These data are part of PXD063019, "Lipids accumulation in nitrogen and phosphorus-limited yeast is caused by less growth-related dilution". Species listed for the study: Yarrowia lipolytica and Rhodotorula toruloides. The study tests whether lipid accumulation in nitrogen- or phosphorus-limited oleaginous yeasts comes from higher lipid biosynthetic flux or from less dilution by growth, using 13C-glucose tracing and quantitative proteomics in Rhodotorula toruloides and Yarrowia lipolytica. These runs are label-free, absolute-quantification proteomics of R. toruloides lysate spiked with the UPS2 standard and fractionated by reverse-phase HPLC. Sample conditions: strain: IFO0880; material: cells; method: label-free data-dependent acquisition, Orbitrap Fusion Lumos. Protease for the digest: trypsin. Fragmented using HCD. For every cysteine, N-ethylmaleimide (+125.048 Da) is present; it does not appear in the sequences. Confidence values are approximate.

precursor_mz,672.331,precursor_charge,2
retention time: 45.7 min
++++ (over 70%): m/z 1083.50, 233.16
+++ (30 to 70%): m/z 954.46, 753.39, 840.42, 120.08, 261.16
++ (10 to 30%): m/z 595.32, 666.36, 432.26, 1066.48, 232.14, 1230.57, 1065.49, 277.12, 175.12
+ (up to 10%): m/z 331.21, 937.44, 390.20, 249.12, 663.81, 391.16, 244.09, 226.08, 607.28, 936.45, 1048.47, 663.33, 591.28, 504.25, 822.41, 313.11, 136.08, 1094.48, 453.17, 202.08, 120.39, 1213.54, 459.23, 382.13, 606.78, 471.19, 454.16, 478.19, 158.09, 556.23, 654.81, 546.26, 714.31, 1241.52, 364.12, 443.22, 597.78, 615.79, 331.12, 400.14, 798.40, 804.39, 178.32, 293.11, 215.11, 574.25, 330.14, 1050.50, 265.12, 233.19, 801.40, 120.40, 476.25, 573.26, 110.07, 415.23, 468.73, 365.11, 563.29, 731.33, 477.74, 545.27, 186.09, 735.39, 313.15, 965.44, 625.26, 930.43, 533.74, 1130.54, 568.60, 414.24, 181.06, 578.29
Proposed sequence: LFENSSAYTVGR, probability 99%
PTMs: none
Chemical formula: C59H90N16O20
Stretches of unproven order: none
Fragment annotation: 120.08 imm(F) | 136.08 imm(Y) | 158.09 y1-NH3 | 175.12 y1 | 202.08 internal-NS | 215.11 y2-NH3 | 226.08 internal-EN-H2O | 232.14 y2 | 233.16 a2 | 244.09 internal-EN | 249.12 internal-FE-CO | 261.16 b2 | 265.12 internal-YT | 277.12 internal-FE | 313.11 internal-ENS-H2O | 331.12 internal-ENS | 331.21 y3 | 390.20 b3 | 391.16 internal-FEN | 414.24 y4-H2O | 415.23 y4-NH3 | 432.26 y4 | 468.73 y9-H2O(2+) | 476.25 a4 | 477.74 y9(2+) | 478.19 internal-FENS | 504.25 b4 | 533.74 y10-NH3(2+) | 573.26 b5-H2O | 574.25 b5-NH3 | 578.29 y5-NH3 | 591.28 b5 | 595.32 y5 | 606.78 y11-H2O(2+) | 607.28 y11-NH3(2+) | 615.79 y11(2+) | 663.33 prec-H2O(2+) | 663.81 prec-NH3(2+) | 666.36 y6 | 731.33 b7-H2O | 753.39 y7 | 822.41 y8-H2O | 840.42 y8 | 936.45 y9-H2O | 937.44 y9-NH3 | 954.46 y9 | 1065.49 y10-H2O | 1066.48 y10-NH3 | 1083.50 y10 | 1213.54 y11-NH3 | 1230.57 y11